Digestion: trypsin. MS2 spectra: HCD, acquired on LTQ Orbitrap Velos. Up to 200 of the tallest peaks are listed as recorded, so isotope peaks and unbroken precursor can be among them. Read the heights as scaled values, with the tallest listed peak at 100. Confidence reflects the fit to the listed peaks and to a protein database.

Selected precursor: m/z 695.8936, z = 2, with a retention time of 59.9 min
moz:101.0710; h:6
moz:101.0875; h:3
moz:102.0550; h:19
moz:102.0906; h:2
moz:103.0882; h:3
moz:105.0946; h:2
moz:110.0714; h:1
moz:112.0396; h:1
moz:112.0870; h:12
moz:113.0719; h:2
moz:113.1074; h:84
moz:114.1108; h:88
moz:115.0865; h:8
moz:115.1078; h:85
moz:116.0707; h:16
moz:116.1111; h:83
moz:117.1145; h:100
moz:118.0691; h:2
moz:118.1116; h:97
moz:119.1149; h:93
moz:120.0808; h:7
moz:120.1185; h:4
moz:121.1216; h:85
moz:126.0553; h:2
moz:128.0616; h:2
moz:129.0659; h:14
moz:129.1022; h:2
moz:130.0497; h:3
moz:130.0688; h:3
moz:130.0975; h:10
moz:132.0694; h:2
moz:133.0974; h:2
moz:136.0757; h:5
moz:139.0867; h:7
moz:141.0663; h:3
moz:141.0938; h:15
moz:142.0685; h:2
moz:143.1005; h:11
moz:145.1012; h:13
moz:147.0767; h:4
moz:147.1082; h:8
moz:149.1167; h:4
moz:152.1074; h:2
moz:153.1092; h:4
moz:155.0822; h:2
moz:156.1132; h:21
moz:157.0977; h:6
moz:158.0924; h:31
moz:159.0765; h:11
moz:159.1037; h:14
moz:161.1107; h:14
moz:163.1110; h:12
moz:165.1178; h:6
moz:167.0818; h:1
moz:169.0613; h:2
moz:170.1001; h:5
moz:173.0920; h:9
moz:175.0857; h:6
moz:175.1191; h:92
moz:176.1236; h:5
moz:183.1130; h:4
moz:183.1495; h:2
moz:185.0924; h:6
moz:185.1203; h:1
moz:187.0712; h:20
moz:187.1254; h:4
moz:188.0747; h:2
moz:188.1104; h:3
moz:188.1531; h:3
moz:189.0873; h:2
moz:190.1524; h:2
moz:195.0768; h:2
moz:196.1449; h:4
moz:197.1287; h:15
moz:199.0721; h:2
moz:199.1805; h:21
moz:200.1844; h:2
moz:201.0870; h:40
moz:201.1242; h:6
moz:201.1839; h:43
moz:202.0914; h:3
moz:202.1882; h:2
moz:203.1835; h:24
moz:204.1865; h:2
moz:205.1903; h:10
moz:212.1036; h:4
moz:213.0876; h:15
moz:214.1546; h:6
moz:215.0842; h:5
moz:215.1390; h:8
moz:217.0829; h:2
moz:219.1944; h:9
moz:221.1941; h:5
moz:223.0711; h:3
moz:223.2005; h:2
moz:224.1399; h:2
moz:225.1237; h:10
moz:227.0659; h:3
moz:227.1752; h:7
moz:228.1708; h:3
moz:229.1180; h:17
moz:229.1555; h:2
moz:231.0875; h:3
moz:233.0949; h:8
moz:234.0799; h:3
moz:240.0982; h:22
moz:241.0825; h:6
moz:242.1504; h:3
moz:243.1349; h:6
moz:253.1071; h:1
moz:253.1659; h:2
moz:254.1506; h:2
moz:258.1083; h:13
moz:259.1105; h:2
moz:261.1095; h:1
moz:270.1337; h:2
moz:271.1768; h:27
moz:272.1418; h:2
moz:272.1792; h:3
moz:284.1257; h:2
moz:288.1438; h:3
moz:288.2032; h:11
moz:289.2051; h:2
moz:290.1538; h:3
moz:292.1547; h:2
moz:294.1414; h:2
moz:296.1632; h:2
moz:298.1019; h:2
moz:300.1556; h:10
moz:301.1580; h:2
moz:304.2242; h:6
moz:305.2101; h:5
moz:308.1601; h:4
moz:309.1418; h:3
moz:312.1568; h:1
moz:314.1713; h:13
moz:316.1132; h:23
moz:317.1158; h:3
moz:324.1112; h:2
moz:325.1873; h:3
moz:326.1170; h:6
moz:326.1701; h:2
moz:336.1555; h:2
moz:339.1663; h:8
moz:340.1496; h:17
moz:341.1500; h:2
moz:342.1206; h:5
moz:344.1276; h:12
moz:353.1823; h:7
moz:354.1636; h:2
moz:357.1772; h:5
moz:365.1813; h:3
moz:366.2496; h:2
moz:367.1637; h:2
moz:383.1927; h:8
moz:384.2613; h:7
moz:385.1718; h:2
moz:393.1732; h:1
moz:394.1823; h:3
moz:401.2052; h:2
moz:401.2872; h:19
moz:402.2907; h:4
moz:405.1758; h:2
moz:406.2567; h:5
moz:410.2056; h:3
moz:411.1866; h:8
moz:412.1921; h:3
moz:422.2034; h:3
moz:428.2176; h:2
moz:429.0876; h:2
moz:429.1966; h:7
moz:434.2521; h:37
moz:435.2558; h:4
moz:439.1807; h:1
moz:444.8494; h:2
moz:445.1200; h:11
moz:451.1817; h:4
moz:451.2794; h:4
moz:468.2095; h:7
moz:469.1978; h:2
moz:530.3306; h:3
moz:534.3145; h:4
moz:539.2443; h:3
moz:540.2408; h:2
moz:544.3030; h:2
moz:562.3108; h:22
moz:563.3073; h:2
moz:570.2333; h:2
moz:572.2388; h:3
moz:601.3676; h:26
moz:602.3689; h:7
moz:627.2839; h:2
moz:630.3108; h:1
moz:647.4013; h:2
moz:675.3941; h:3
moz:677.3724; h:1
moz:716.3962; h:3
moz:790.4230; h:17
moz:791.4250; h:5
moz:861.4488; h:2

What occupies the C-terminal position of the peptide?
R, arginine.

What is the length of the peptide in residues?
Peptide length = 9 residues.

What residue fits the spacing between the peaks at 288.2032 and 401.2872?
The step is 113.0840; leucine or isoleucine (L/I) has residue mass 113.0841 and matches it.

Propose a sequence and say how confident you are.
[iTRAQ8plex]-EQLDAELLR, probability 99%

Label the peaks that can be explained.
- y(1), 175.1191
- y(2), 288.2032
- y(3), 401.2872
- y(4), 530.3306
- y(5), 601.3676
- y(6), 716.3962
- b(1), 434.2521
- b(2), 562.3108
- b(3), 675.3941
- b(4), 790.4230
- y(1)-17, 158.0924
- y(2)-17, 271.1768
- y(3)-17, 384.2613
- b(2)-18, 544.3030
- a(1), 406.2567
- a(2), 534.3145
- a(3), 647.4013
- AEL-18 internal, 296.1632
- DAE-18 internal, 298.1019
- LDA internal, 300.1556
- AEL internal, 314.1713
- DAE internal, 316.1132
- QLD internal, 357.1772
- QLDA internal, 428.2176
- LDAE internal, 429.1966
- Imm-Q, 101.0710
- Imm-E, 102.0550
- Imm-R-17, 112.0870
- intact tag, 305.2101
- reporter, 113.1074
- reporter, 114.1108
- reporter, 115.1078
- reporter, 116.1111
- reporter, 117.1145
- reporter, 118.1116
- reporter, 119.1149
- reporter, 120.1185
- reporter, 121.1216
- y(1) isotope, 176.1236
- y(2)-17 isotope, 272.1792
- y(2) isotope, 289.2051
- LDA internal isotope, 301.1580
- DAE internal isotope, 317.1158
- y(3) isotope, 402.2907
- b(1) isotope, 435.2558
- b(2) isotope, 563.3073
- y(5) isotope, 602.3689
- b(4) isotope, 791.4250

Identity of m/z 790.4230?
The peak at m/z 790.4230 comes from b(4), that is, the first 4 residues (EQLD), charge 1+.

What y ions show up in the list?
y1, y2, y3, y4, y5 and y6.

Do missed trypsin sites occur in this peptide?
Count: 0.

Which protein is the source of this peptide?
DNA-directed RNA polymerase subunit (Polr1f, D4ADH7, Rattus norvegicus), residues 73 to 81.